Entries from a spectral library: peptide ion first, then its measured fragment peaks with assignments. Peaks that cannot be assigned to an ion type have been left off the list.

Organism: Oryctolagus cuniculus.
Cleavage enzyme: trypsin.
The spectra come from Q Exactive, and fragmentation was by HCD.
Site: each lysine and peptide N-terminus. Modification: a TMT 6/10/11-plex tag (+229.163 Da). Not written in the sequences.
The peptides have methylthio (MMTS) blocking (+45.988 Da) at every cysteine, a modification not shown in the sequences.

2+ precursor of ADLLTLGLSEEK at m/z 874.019
230.17 (89.7) <intact tag>
273.21 (24.5) <a1>
376.27 (33.3) <y1>
416.23 (100.0) <b2>
529.32 (50.1) <b3>
642.40 (42.6) <b4>
721.39 (38.3) <y4>
743.45 (29.5) <b5>
891.50 (40.4) <y6>
Estimated confidence: very high

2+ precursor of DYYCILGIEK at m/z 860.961
230.17 (100.0) <intact tag>
345.20 (59.0) <b1>
376.28 (40.2) <y1>
480.27 (28.0) <a2>
505.32 (18.8) <y2>
508.26 (26.9) <b2>
671.32 (34.6) <b3>
675.42 (34.2) <y4>
788.50 (12.7) <y5>
792.32 (18.4) <a4>
820.32 (33.5) <b4>
933.40 (35.3) <b5>
1046.48 (13.3) <b6>
1103.51 (15.8) <b7>
1213.66 (13.1) <y8>
Estimated confidence: very high